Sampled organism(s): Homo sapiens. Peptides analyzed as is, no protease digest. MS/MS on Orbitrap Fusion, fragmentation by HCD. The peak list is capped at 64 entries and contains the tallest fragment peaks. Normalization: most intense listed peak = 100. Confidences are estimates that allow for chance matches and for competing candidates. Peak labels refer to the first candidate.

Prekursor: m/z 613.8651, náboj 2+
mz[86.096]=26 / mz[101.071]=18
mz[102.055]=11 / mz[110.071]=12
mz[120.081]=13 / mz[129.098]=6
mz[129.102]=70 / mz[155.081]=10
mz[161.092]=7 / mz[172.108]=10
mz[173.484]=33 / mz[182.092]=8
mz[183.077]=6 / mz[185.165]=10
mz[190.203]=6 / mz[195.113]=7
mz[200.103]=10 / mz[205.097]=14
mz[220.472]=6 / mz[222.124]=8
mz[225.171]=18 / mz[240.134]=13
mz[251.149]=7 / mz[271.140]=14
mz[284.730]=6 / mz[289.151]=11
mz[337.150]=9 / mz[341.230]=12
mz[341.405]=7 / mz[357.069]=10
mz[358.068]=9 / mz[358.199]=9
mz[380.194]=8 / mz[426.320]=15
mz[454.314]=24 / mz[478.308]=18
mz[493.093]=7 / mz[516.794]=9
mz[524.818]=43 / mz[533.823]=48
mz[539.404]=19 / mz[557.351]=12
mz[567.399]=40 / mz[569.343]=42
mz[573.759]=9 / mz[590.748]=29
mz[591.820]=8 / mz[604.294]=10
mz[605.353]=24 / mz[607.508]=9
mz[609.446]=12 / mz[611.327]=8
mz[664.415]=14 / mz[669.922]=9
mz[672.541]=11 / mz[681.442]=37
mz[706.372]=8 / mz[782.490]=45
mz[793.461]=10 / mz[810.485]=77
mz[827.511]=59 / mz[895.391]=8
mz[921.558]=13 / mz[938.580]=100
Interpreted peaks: [(161.092, "y2 +AA"), (289.151, "y3 +Q"), (341.230, "b3 +RLA"), (454.314, "b4 +L"), (567.399, "b5 +L"), (681.442, "b6 +N"), (810.485, "b7 +E"), (938.580, "b8 +K"), (533.823, "b9²⁺ +Q"), (569.343, "b10²⁺ +A"), (271.140, "y3-H2O"), (664.415, "b6-NH3"), (793.461, "b7-NH3"), (921.558, "b8-NH3"), (524.818, "b9-H2O²⁺"), (426.320, "a4"), (539.404, "a5"), (782.490, "a7"), (605.353, "precursor-NH3²⁺"), (172.108, "int. QA-CO"), (200.103, "int. QA"), (86.096, "imm. L/I"), (101.071, "imm. Q"), (102.055, "imm. E")]
Best match: RLALLNEKQAA
Confidence in the match: firm
Mods: none
Chemical formula: C53H95N17O16
Theoretical neutral mass: 1225.7143 Da
Precursor error: +1.1 ppm
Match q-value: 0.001
Protein match: Nuclear mitotic apparatus protein 1 (NUMA1, Q14980)
Protein positions: 260-270
Species: Homo sapiens
Observed mass: 1225.716 Da